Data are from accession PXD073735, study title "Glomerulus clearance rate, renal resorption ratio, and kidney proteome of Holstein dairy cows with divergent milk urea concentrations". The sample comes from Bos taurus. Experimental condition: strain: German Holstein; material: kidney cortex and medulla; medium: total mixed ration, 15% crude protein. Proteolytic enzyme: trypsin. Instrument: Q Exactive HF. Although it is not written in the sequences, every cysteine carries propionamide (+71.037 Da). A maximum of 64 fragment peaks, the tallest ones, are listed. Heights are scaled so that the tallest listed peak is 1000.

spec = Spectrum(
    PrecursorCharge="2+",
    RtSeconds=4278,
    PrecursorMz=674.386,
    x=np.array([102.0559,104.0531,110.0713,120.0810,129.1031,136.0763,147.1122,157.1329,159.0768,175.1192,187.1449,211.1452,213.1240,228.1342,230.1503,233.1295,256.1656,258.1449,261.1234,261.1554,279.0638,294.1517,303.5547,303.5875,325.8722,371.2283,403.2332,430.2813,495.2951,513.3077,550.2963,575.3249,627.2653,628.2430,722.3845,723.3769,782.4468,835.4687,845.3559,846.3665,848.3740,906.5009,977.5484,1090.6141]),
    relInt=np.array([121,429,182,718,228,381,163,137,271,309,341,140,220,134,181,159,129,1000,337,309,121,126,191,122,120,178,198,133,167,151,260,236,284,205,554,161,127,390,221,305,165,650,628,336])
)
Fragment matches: 147.1122 -> y1 +K, 261.1554 -> y2 +N, 403.2332 -> y4 +AA, 550.2963 -> y5 +F, 722.3845 -> y7 +TA, 835.4687 -> y8 +I, 906.5009 -> y9 +A, 977.5484 -> y10 +A, 1090.6141 -> y11 +L, 159.0768 -> b2 +TG, 258.1449 -> b3 +V, 371.2283 -> b4 +L, 513.3077 -> b6 +AA, 129.1031 -> y1-H2O, 495.2951 -> b6-H2O, 230.1503 -> a3, 256.1656 -> LAA internal, 120.0810 -> imm. F
Top candidate: TGVLAAITAFAANK - 99%
Modifications: none | Formula: C61H102N16O18 | Share of listed intensity explained: 55% | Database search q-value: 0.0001 | Order not shown by the fragments: T1-G2, T8-A9